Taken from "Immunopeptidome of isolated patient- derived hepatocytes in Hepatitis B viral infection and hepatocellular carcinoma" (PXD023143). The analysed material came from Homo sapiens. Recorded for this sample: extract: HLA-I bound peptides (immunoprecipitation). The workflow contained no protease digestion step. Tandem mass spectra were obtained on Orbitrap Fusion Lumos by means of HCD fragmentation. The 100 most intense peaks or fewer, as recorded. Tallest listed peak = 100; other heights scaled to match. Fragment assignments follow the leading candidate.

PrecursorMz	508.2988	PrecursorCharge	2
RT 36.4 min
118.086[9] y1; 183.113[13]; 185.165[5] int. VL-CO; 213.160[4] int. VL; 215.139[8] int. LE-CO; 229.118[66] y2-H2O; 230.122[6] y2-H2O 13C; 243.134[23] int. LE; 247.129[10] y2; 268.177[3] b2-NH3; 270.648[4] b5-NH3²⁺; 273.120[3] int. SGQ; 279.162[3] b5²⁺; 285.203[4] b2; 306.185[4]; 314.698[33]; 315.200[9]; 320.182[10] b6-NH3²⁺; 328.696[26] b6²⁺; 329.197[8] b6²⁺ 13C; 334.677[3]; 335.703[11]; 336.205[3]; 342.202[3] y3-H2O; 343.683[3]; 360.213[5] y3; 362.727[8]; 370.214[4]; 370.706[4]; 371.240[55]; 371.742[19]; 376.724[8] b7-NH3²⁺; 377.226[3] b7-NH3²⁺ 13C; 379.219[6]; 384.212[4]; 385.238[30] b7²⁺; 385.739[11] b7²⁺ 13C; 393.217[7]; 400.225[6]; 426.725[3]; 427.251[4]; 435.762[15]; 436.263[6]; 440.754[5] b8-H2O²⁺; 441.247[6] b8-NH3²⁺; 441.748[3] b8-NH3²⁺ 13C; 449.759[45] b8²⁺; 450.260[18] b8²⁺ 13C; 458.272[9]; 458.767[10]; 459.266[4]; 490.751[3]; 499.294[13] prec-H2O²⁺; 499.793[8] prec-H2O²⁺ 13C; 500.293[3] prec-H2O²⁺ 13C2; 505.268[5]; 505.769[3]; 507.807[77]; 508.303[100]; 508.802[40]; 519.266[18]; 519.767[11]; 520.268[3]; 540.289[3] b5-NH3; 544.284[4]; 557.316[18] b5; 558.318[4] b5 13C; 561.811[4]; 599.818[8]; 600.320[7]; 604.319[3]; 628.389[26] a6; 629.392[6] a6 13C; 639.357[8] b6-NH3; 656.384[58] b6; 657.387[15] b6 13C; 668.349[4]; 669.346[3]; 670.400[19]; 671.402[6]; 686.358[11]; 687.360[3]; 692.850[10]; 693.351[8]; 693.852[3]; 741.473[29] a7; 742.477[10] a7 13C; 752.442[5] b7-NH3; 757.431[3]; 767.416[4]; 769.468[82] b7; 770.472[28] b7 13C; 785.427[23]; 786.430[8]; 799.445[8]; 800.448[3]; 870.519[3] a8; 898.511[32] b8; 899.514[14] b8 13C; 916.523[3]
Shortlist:
  KRSGQVLEV (secure, 99%)
Error: +0.8 ppm; Protein: V-type proton ATPase subunit B, brain isoform (ATP6V1B2, P21281); Protein positions: 81-89; Measured neutral mass: 1014.583 Da